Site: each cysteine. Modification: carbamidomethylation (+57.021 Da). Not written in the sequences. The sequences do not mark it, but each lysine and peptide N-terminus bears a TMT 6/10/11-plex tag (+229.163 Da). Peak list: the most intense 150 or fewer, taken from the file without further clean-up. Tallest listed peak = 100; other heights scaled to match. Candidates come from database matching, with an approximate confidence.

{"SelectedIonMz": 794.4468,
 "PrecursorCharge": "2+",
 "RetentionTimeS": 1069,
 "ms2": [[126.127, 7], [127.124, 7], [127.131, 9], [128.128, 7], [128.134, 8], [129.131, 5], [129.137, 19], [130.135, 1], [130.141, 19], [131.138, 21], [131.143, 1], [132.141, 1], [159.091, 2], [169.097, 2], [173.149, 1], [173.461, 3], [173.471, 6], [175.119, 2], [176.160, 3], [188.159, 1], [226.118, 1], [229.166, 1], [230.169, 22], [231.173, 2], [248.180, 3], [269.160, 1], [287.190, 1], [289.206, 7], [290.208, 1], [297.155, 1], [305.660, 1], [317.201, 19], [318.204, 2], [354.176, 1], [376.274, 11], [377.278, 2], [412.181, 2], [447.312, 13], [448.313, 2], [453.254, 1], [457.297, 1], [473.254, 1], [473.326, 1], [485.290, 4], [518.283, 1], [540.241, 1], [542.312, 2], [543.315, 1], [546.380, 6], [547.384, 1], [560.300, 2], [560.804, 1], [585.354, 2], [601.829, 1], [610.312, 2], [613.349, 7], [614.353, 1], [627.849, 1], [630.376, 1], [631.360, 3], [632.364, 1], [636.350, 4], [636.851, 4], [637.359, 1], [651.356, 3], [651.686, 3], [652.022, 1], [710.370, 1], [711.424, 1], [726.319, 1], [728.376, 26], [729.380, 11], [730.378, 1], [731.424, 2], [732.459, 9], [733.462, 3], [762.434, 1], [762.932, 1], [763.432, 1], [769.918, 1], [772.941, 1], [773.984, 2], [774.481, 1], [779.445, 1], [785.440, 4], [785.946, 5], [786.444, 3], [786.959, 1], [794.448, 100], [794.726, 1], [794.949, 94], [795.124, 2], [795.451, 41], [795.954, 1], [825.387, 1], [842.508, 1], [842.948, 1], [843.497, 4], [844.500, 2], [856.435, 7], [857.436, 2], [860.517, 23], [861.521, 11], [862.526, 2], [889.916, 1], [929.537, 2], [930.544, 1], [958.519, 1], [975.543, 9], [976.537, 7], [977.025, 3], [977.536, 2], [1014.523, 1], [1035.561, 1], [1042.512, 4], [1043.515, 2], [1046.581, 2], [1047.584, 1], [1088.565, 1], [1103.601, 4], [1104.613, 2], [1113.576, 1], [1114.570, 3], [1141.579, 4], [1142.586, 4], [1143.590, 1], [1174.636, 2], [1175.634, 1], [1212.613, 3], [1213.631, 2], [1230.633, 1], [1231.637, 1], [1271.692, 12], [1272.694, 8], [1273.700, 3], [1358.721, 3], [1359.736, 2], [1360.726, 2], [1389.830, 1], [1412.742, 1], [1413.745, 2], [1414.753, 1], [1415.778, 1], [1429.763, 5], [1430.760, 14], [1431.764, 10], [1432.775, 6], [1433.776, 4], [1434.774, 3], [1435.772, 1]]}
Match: SPAGAN[Deamidated]QWVAK [near certain, 99%]
Precursor error: -2.0 ppm
Backbone bonds with an ion: 10 of 10
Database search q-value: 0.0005
Species: Chaetomium thermophilum
Measured neutral mass: 1586.879 Da
Order not fixed by the main ion series: none
Fragment annotation: 126.127 tag reporter, 127.124 tag reporter, 127.131 tag reporter, 128.128 tag reporter, 128.134 tag reporter, 129.131 tag reporter, 129.137 tag reporter, 130.135 tag reporter, 130.141 tag reporter, 131.138 tag reporter, 131.143 tag reporter, 132.141 tag reporter isotope, 159.091 imm. W, 169.097 internal PA, 226.118 internal PAG, 230.169 whole tag, 231.173 whole tag isotope, 289.206 a1+, 290.208 a1+ isotope, 297.155 internal PAGA, 317.201 b1+, 318.204 b1+ isotope, 376.274 y1+, 377.278 y1+ isotope, 412.181 internal PAGAN[Deamidated], 447.312 y2+, 448.313 y2+ isotope, 457.297 a3+, 485.290 b3+, 540.241 internal PAGAN[Deamidated]Q, 542.312 b4+, 543.315 b4+ isotope, 546.380 y3+, 547.384 y3+ isotope, 585.354 a5+, 613.349 b5+, 614.353 b5+ isotope, 636.350 y10++, 636.851 y10++ isotope, 637.359 y10++ 2nd isotope, 710.370 b6-H2O+, 728.376 b6+, 729.380 b6+ isotope, 730.378 b6+ 2nd isotope, 732.459 y4+, 733.462 y4+ isotope, 785.440 prec-H2O++, 785.946 prec-H2O++ isotope, 786.444 prec-H2O++ 2nd isotope, 794.448 prec++, 794.949 prec++ isotope, 795.451 prec++ 2nd isotope, 795.954 prec++ 3rd isotope, 843.497 y5-NH3+, 844.500 y5-NH3+ isotope, 856.435 b7+, 857.436 b7+ isotope, 860.517 y5+, 861.521 y5+ isotope, 862.526 y5+ 2nd isotope, 958.519 y6-NH3+, 975.543 y6+, 1014.523 a8+, 1042.512 b8+, 1043.515 b8+ isotope, 1046.581 y7+, 1047.584 y7+ isotope, 1103.601 y8+, 1104.613 y8+ isotope, 1141.579 b9+, 1142.586 b9+ isotope, 1143.590 b9+ 2nd isotope, 1174.636 y9+, 1175.634 y9+ isotope, 1212.613 b10+, 1271.692 y10+, 1272.694 y10+ isotope, 1273.700 y10+ 2nd isotope

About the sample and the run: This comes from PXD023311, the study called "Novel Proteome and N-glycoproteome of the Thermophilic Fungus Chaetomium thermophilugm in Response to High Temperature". Material from Thermochaetoides thermophila was analysed. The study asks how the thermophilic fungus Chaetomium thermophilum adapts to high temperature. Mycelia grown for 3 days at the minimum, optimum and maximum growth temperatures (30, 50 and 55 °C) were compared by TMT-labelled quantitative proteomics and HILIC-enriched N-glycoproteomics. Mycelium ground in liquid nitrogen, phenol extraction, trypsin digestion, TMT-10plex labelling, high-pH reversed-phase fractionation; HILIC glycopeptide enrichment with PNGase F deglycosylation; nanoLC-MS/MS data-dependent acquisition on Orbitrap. Conditions of this sample: strain: CGMCC 3.17990; material: mycelium; medium: CCM medium; time: 3 days growth; temperature: 30, 50 and 55 °C mixed in one TMT set; fraction: 4. The digesting enzyme was trypsin. Fragment spectra were generated by HCD and measured on Q Exactive Plus.